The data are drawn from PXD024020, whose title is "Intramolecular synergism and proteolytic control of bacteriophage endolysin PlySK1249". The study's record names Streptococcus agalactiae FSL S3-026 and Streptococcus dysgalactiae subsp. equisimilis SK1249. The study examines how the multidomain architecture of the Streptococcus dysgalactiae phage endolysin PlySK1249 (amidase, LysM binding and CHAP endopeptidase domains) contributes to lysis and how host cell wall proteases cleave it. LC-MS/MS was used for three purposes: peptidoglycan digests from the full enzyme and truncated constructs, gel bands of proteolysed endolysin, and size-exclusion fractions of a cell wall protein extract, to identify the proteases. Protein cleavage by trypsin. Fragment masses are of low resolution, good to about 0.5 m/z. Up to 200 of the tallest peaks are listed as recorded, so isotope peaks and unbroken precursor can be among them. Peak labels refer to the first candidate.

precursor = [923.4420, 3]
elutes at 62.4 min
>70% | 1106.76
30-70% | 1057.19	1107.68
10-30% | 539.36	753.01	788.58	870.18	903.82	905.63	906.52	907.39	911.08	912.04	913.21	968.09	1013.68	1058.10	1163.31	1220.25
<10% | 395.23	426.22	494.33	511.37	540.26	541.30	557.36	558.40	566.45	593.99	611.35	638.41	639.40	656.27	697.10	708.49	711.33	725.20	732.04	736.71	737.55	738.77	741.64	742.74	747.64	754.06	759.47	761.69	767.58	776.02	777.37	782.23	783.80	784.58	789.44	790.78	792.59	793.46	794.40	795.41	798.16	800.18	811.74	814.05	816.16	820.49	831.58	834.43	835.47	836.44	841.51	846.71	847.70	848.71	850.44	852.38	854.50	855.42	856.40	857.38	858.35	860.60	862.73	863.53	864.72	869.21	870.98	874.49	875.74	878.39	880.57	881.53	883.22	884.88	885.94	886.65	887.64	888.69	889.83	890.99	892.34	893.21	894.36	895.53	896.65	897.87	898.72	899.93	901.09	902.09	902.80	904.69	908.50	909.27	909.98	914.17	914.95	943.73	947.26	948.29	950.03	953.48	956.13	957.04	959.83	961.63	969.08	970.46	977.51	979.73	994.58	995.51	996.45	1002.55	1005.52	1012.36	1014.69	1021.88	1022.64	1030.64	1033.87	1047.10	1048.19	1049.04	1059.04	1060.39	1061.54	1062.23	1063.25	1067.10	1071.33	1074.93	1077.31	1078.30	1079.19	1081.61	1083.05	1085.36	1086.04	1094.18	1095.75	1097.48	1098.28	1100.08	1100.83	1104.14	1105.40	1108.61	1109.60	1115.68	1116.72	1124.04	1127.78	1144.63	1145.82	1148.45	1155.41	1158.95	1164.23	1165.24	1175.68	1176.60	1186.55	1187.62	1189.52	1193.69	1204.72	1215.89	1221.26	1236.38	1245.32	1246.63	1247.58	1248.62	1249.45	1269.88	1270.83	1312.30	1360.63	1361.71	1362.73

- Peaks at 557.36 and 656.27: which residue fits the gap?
  A gap of 98.91 fits valine (V), residue mass 99.07.

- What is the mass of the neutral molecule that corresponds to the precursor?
  2767.304 Da = 3 × (m/z − 1.00728).

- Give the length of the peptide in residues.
  Length: 24 residues.

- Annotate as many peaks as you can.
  {"539.36": "y4", "753.01": "y12^2", "788.58": "y13^2 +A", "870.18": "y14^2 +Y", "905.63": "y15^2 +A", "1013.68": "y17^2 +DT", "1057.19": "y18^2 +S", "1106.76": "y19^2 +V", "1163.31": "y20^2 +I", "1220.25": "y21^2 +N", "557.36": "b5", "656.27": "b6 +V", "858.35": "b8 +SD", "638.41": "b6-18", "558.40": "b5+i"}

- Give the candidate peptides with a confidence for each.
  {"ETVNIVSDTAYAPFEFKDSDQTYK": "99%"}

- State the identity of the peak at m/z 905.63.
  Peak at m/z 905.63, assigned y15^2: the last 15 residues (AYAPFEFKDSDQTYK), charge 2+.

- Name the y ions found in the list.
  y4, y12, y13, y14, y15, y17, y18, y19, y20 and y21.

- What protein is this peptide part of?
  GlnP (glnP, Q93T28, Streptococcus agalactiae), residues 26 to 49; number of other genes with the same peptide: 3.

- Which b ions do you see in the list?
  b5, b6 and b8.